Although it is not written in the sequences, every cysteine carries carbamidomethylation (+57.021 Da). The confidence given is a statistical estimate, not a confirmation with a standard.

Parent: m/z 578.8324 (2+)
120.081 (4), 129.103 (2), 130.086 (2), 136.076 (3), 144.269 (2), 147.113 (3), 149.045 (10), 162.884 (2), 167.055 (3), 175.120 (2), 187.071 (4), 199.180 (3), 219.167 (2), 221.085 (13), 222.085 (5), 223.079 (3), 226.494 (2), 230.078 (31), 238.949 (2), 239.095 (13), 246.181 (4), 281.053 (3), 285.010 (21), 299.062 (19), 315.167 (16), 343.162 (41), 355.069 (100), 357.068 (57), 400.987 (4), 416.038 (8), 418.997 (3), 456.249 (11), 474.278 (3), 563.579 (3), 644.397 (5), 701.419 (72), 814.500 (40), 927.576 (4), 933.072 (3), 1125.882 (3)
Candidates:
1. [+43.0058]-GELIGGLDIVK - high
Mods: carbamylation on the N-terminus
Molecular formula: C51H89N13O17
Theoretical neutral mass: 1155.6499 Da
Explained intensity: 43%
Bond coverage: 6 of 10
Source protein: Glutaredoxin-3 (LOC113505840, A0A7E5WW12)
Location: 196-206
Organism: Trichoplusia ni
Order not fixed by the main ion series: G1-E2, G6-I9
Annotated peaks:
ion	m/z
y7	701.419
b3	343.162
y8	814.500
b2	230.078
a3	315.167
b4	456.249
y6	644.397
y2	246.181
y9	927.576
y1	147.113
y1-NH3	130.086
y1-H2O	129.103

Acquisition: Species listed for the study: Spodoptera frugiperda and Trichoplusia ni. Peptides were produced with trypsin as the protease. Where isotope peaks gave a fragment's charge, it was converted to its singly charged m/z.